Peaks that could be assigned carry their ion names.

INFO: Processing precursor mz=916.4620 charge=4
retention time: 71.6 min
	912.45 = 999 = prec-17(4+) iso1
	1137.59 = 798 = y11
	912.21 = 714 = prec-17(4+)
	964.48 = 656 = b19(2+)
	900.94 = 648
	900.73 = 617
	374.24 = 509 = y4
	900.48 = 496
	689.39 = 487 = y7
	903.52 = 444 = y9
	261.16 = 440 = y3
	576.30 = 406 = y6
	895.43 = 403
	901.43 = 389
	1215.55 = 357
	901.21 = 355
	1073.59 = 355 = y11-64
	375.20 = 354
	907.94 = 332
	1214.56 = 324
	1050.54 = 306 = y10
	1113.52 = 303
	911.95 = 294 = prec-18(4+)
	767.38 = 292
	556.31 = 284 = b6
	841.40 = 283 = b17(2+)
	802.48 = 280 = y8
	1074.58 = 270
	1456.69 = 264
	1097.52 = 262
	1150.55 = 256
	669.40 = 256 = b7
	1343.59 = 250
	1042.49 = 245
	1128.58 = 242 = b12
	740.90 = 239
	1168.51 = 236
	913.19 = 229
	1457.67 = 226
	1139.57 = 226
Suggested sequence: KAGAEVIGISSDADHTEFVKENNLSM(ox)TLLSDIGGK (prob. 90%)
Modified residues: oxidation on M26; Elemental formula: C156H256N42O57S; Calculated mass: 3661.8145 Da; Bond coverage: 13 of 34; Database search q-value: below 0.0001; Source protein: thioredoxin-dependent peroxiredoxin (Esi_0254_0022, D8LJF6); Taxon: Ectocarpus siliculosus; Neutral mass: 3661.819 Da

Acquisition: Taxonomy: Ectocarpus siliculosus. The sample: strain: Ec32; material: histones from isolated nuclei; extract: acid-extracted histones, SDS-PAGE gel band, protease digest. The protease here was trypsin. The instrument in this experiment was Q Exactive HF-X; ions were fragmented by HCD.